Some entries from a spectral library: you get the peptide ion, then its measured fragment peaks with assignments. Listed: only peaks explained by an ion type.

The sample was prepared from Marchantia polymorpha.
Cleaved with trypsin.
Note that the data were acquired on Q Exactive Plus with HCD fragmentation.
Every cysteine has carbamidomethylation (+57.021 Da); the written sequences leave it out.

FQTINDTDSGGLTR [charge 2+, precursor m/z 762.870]
m/z 101.0709, Int. 6 "imm Q" | m/z 120.0807, Int. 100 "imm F" | m/z 175.1186, Int. 14 "y1" | m/z 187.1436, Int. 17 "internal TI-CO" | m/z 197.1274, Int. 3 "internal TI-H2O" | m/z 212.1015, Int. 4 "internal QT-H2O"
m/z 215.1386, Int. 10 "internal TI" | m/z 228.1318, Int. 3 "internal IN" | m/z 230.0760, Int. 3 "internal ND" | m/z 230.1122, Int. 6 "internal QT" | m/z 248.1371, Int. 5 "a2" | m/z 259.1070, Int. 26 "b2-NH3"
m/z 276.1337, Int. 82 "b2" | m/z 276.1637, Int. 8 "y2" | m/z 359.1703, Int. 35 "b3-H2O" | m/z 360.1567, Int. 5 "b3-NH3" | m/z 377.1807, Int. 36 "b3" | m/z 446.2705, Int. 3 "y4"
m/z 472.2541, Int. 8 "b4-H2O" | m/z 503.2916, Int. 7 "y5" | m/z 590.3246, Int. 31 "y6" | m/z 680.3218, Int. 3 "y13-H2O 2+" | m/z 680.8202, Int. 4 "y13-NH3 2+" | m/z 705.3493, Int. 15 "y7"
m/z 753.8596, Int. 6 "precursor-H2O 2+" | m/z 754.3464, Int. 5 "precursor-NH3 2+" | m/z 806.3979, Int. 35 "y8" | m/z 921.4248, Int. 27 "y9" | m/z 1018.4470, Int. 11 "y10-NH3" | m/z 1035.4666, Int. 88 "y10"
m/z 1148.5497, Int. 36 "y11" | m/z 1231.5945, Int. 6 "y12-H2O" | m/z 1232.5955, Int. 7 "y12-H2O 13C" | m/z 1249.5981, Int. 80 "y12"
Est. probability: 0.99

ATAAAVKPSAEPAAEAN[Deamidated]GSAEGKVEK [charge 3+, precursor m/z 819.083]
m/z 129.1022, Int. 70 "y1-H2O" | m/z 147.1122, Int. 28 "y1" | m/z 155.0805, Int. 14 "b2-H2O" | m/z 169.0968, Int. 29 "internal PA" | m/z 173.0921, Int. 32 "b2" | m/z 201.0858, Int. 18 "internal AE"
m/z 226.1179, Int. 30 "b3-H2O" | m/z 240.1336, Int. 27 "internal PAA" | m/z 244.1272, Int. 22 "b3" | m/z 258.1440, Int. 22 "y2-H2O" | m/z 315.1649, Int. 29 "b4" | m/z 369.1756, Int. 24 "internal AEPA"
m/z 385.1694, Int. 18 "internal PSAE" | m/z 386.2027, Int. 60 "b5" | m/z 452.7397, Int. 33 "y9 2+" | m/z 467.2594, Int. 23 "b6-H2O" | m/z 485.2703, Int. 54 "b6" | m/z 547.7957, Int. 24 "b12 2+"
m/z 555.2369, Int. 32 "internal PAAEAN[Deamidated]" | m/z 560.3394, Int. 19 "y5" | m/z 583.3109, Int. 26 "b13 2+" | m/z 610.2938, Int. 23 "y12 2+" | m/z 618.8320, Int. 16 "b14 2+" | m/z 645.8060, Int. 28 "y13 2+"
m/z 729.8571, Int. 77 "y15 2+" | m/z 813.0750, Int. 19 "precursor-H2O 3+" | m/z 847.4459, Int. 19 "y8" | m/z 904.4724, Int. 88 "y9" | m/z 921.9350, Int. 59 "y19 2+" | m/z 985.9829, Int. 26 "y20 2+"
m/z 997.5295, Int. 100 "b11" | m/z 1019.4968, Int. 72 "y10" | m/z 1035.5187, Int. 20 "y21 2+" | m/z 1071.0210, Int. 20 "y22 2+" | m/z 1090.5317, Int. 68 "y11" | m/z 1219.5613, Int. 35 "y12"
m/z 1290.6021, Int. 21 "y13"
Est. probability: 0.99